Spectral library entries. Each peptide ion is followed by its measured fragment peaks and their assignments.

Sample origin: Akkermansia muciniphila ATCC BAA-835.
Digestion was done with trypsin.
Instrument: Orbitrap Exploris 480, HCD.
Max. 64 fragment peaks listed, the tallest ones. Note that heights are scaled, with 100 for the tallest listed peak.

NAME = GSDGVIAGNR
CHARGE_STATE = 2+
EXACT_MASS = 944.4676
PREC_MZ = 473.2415
ProductMz;Intensity;annotation
117.066;4;a2
127.050;4;b2-H2O
129.102;7;int(GV-CO)
145.061;7;b2
147.113;1;
157.097;2;int(GV)
170.092;1;
171.113;1;
173.056;1;int(DG)
173.128;4;
175.119;7;y1
185.055;1;int(SD-H2O)
199.107;4;
201.124;1;
203.066;1;int(SD)
224.067;1;
226.119;1;
242.077;8;b3-H2O
244.130;2;
244.166;4;
245.168;4;
260.087;6;b3
265.656;2;y5^2+
272.125;6;int(DGV)
296.124;2;
299.099;5;b4-H2O
312.130;1;
313.151;2;
314.133;4;
317.109;10;b4
323.136;1;
329.153;3;y3-NH3
341.146;2;
346.183;17;y3
352.162;2;
359.153;1;int(SDGV)
370.172;9;
371.157;3;
373.711;2;
380.156;2;
383.164;1;
388.183;16;a5
398.167;7;b5-H2O
400.193;3;y4-NH3
416.176;8;b5
417.220;45;y4
430.255;1;
431.234;2;
464.236;1;precursor-H2O^2+
483.256;1;
484.240;1;
501.265;2;
511.250;1;b6-H2O
513.278;3;y5-NH3
518.304;2;
530.304;100;y5
629.372;11;y6
633.330;4;
686.394;22;y7
707.347;2;
746.418;3;
772.432;1;
801.421;12;y8
861.465;1;
END
Confidence: near certain, 99%

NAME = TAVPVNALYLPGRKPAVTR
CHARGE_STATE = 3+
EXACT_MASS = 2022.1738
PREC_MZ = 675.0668
ProductMz;Intensity;annotation
101.071;1;
129.102;3;
136.076;1;immonium Y
145.097;10;a2
169.134;10;int(VP-CO)
173.092;33;b2
175.119;4;y1
187.108;3;
187.144;3;
197.128;7;int(VP)
215.139;2;
227.139;4;
246.156;2;
272.161;6;b3
311.171;3;int(PVN)
382.208;4;int(PVNA)
487.301;2;
489.240;1;
491.303;3;y9^2+
495.291;1;int(PVNAL)
547.848;2;y10^2+
579.005;2;
584.681;18;y16^3+
602.328;2;
603.331;2;
617.703;4;y17^3+
618.037;5;y17^3+ M+1
629.376;9;y11^2+
632.955;1;
636.691;2;
658.365;1;
669.020;1;
669.358;2;
669.658;2;
669.985;3;
685.918;8;y12^2+
715.412;1;
716.405;1;
721.437;7;y13^2+
743.368;1;
749.842;3;
769.942;2;y14-NH3^2+
778.458;30;y14^2+
783.947;1;
799.379;3;
808.932;2;
823.409;1;
827.992;13;y15^2+
828.981;4;
833.480;2;
855.448;2;
867.513;1;y8-NH3
868.006;5;y16-NH3^2+
876.363;2;
876.520;100;y16^2+
900.435;3;
900.909;2;
901.490;3;
904.996;1;
914.480;2;
921.488;1;
926.056;6;y17^2+
948.933;10;
964.570;2;y9-NH3
END
Confidence: near certain, 99%

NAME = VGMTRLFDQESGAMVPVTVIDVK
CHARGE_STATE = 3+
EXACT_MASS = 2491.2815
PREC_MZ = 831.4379
ProductMz;Intensity;annotation
102.055;7;immonium E
104.053;18;immonium M
110.071;9;
120.081;9;immonium F
129.102;15;a2
136.076;11;
169.134;10;int(VP-CO)
175.119;5;
197.129;7;int(VP)
246.181;10;y2
298.176;7;int(PVT)
361.210;5;y3
379.233;5;
397.246;9;int(VPVT)
435.768;20;y8^2+
474.293;9;y4
510.336;5;
545.286;5;b5
589.290;8;b10^2+
623.798;5;b11-H2O^2+
624.301;6;b11-H2O^2+ M+1
625.359;19;int(PVTVID)
633.308;8;
647.806;5;
652.310;12;b12-H2O^2+
652.809;14;b12-H2O^2+ M+1
658.374;5;b6
661.315;11;b12^2+
661.815;12;b12^2+ M+1
674.419;14;
683.336;5;
688.326;7;b13-NH3^2+
696.832;13;b13^2+
697.333;18;b13^2+ M+1
724.426;8;
778.404;23;y15-NH3^2+
795.430;5;
805.439;9;b7
816.914;11;
821.406;6;
848.433;5;
859.935;17;
870.531;100;y8
873.946;5;
916.478;9;
920.465;14;b8
949.467;8;
969.600;14;y9
980.997;8;
998.200;5;
1015.004;10;
1045.525;11;
1046.010;8;
1048.525;10;b9
1100.638;11;y10
1102.629;5;
1177.570;7;b10
1229.698;6;
1322.632;5;
1392.661;11;b13
1393.664;14;b13 M+1
1523.699;6;b14
1524.707;9;b14 M+1
1623.777;5;
END
Confidence: near certain, 99%

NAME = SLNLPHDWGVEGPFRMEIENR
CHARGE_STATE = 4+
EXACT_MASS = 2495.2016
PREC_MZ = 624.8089
ProductMz;Intensity;annotation
102.055;3;immonium E
110.071;7;immonium H
120.081;3;immonium F
128.107;2;
129.102;5;
136.075;4;
147.076;3;
155.118;3;
166.061;4;
173.128;100;a2
175.119;4;y1
183.113;3;b2-H2O
200.139;21;int(LN-CO)
201.123;18;b2
207.124;4;int(PH-CO)
228.134;7;int(LN)
235.119;15;int(PH)
253.093;4;int(HD)
289.162;12;y2
315.167;7;b3
325.188;2;int(NLP)
350.146;6;int(PHD)
531.292;3;y4
568.810;2;
581.288;3;
593.243;2;
596.302;5;y9^2+
616.303;3;y10-NH3^2+
639.338;2;
652.310;2;
657.977;22;y16^3+
661.305;9;
680.330;2;y11-H2O^2+
680.828;3;y11-NH3^2+
684.324;4;
684.658;6;
689.332;19;y11^2+
690.329;48;y17^3+
694.354;2;
722.350;3;
728.024;4;y18^3+
731.351;4;
738.868;4;y12^2+
740.349;3;
754.688;2;
760.363;5;b7-NH3
766.038;8;y19^3+
766.370;14;b14-H2O^2+
767.377;17;y13^2+
769.692;2;
770.355;2;
791.371;2;y6
804.393;2;
821.361;3;
860.418;26;y14^2+
890.905;2;
909.436;2;
917.933;36;y15^2+
958.009;7;
986.461;13;y16^2+
1020.482;4;b9
1026.477;2;y17-NH3^2+
1026.963;2;
1034.991;28;y17^2+
END
Confidence: near certain, 99%